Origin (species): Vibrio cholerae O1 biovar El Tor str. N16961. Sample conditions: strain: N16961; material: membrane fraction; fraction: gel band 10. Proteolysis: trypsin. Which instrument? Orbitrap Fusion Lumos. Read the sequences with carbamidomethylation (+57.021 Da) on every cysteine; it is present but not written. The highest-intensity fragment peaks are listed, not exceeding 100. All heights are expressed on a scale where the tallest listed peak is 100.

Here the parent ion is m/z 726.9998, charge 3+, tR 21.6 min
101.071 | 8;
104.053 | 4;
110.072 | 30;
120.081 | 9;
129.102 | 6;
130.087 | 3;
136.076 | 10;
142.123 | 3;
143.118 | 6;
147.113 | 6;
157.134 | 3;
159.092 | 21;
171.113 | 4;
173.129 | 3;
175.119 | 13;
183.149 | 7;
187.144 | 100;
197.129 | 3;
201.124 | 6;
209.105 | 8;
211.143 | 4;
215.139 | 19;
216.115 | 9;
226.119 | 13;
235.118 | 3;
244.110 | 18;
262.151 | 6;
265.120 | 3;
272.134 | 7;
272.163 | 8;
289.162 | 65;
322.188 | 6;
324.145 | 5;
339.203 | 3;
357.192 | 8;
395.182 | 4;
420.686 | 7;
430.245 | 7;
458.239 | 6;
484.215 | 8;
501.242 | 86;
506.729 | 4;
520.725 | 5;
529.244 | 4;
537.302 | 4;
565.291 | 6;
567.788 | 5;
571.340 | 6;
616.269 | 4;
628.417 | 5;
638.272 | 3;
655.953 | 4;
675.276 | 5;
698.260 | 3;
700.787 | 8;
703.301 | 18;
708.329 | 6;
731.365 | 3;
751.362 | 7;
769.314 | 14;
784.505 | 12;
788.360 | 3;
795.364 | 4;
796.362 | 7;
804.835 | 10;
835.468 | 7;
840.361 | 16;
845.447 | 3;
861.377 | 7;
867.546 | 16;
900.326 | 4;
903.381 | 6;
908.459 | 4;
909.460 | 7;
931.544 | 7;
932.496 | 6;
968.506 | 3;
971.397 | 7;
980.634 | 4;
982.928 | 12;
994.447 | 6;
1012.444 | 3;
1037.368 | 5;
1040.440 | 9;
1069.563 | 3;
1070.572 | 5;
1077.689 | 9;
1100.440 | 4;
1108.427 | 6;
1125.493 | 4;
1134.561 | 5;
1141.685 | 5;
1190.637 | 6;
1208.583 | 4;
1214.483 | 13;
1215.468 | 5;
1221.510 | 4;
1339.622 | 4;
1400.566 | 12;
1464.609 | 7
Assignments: 104.053 M immonium | 110.072 H immonium | 143.118 internal-IG-CO | 159.092 W immonium | 171.113 internal-IG | 175.119 y1 | 187.144 a2 | 197.129 b2-H2O | 209.105 internal-AH | 215.139 b2 | 216.115 internal-GW-CO | 244.110 internal-GW | 272.134 y2-NH3 | 272.163 b3 | 289.162 y2 | 322.188 internal-IAH | 324.145 internal-HW | 357.192 internal-IGW | 395.182 internal-AHW | 420.686 y7²⁺ | 430.245 a4 | 458.239 b4 | 484.215 y4-NH3 | 501.242 y4 | 616.269 y5 | 700.787 y11²⁺ | 703.301 y6 | 769.314 y12²⁺ | 804.835 y13²⁺ | 840.361 y7 | 861.377 y14²⁺ | 971.397 y8 | 982.928 y16²⁺ | 1100.440 y9 | 1208.583 b10 | 1214.483 y10 | 1339.622 b11 | 1400.566 y11
ID: TIGWIAHWNEMHSDPDNR
Posterior probability: 99%
Mods: none
Error: +3.4 ppm
Explained intensity: 63%
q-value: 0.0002
From protein: Citrate synthase (VC_2092, Q9KQA8)
Location: 391-408
Organism: Vibrio cholerae
Observed mass: 2177.978 Da
Order not shown by the fragments: T1-I2, P15-D16
Likely co-fragmented peptide: SGETHYLDHPLM[Oxidation]GVIIQVR/3 at m/z 727.71, with 628.417 y5 | 675.276 b6 | 784.505 y7 | 788.360 b7 | 903.381 b8 | 931.544 y8 | 1040.440 b9